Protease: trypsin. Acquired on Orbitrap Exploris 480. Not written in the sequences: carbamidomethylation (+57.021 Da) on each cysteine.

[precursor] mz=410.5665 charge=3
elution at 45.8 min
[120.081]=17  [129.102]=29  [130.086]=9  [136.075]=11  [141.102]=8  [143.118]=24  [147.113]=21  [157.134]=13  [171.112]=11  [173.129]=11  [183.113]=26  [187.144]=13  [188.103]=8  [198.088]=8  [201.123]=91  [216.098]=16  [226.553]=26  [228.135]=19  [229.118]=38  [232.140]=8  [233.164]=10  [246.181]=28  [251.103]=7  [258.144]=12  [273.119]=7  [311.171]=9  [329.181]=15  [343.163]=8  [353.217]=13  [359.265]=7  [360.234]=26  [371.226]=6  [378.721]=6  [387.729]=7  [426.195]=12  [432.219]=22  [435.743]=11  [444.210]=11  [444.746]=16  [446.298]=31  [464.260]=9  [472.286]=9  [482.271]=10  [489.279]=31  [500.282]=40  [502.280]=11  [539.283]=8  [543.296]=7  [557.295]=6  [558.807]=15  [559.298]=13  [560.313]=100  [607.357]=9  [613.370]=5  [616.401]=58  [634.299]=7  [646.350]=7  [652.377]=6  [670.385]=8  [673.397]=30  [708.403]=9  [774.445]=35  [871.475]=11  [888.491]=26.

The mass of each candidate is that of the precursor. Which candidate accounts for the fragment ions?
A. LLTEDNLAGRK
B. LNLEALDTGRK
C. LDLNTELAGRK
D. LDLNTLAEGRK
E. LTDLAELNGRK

Candidate D: LDLNTLAEGRK.

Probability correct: 99%
Fragment annotation: 129.102 [y1-H2O]; 130.086 [y1-NH3]; 147.113 [y1]; 188.103 [internal NT-CO]; 198.088 [internal NT-H2O]; 201.123 [a2]; 216.098 [internal NT]; 228.135 [internal LN]; 229.118 [b2]; 311.171 [internal LNT-H2O]; 329.181 [internal LNT]; 343.163 [internal DLN]; 360.234 [y3]; 378.721 [y7-H2O++]; 387.729 [y7++]; 435.743 [y8-H2O++]; 444.210 [internal DLNT]; 444.746 [y8++]; 489.279 [y4]; 539.283 [b5-H2O]; 543.296 [y5-NH3]; 557.295 [b5]; 558.807 [y10++]; 560.313 [y5]; 652.377 [b6-H2O]; 670.385 [b6]; 673.397 [y6]; 774.445 [y7]; 871.475 [y8-NH3]; 888.491 [y8]
Likely co-fragmented peptide: KVGGTGLGLSIVK, charge 3, m/z 410.26; its peaks: 246.181 [y2]; 359.265 [y3]; 446.298 [y4]; 500.282 [b6]; 613.370 [b7]; 616.401 [y6]